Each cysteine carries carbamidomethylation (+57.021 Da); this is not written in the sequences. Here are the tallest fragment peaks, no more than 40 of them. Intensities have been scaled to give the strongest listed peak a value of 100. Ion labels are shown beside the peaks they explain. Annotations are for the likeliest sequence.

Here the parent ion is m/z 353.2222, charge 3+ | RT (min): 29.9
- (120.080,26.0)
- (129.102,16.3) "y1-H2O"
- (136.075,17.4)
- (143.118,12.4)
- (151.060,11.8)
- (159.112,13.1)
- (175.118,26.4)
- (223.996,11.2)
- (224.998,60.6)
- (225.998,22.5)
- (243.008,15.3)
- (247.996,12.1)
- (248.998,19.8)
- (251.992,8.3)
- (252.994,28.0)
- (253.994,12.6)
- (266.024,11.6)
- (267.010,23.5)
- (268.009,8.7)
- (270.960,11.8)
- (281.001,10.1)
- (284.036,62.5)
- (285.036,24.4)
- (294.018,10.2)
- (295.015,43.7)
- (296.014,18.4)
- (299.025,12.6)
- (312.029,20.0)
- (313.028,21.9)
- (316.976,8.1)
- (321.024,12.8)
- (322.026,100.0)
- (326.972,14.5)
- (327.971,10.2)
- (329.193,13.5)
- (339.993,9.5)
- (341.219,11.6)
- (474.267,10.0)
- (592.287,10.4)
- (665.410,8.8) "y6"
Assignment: VPVPPAPPRK
Match confidence: uncertain
Measured neutral mass: 1056.645 Da

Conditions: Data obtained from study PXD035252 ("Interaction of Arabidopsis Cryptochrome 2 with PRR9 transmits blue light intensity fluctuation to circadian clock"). This one is from Arabidopsis thaliana. Digestion: trypsin. The mass spectrometer used was Orbitrap Fusion Lumos, with HCD as the fragmentation method.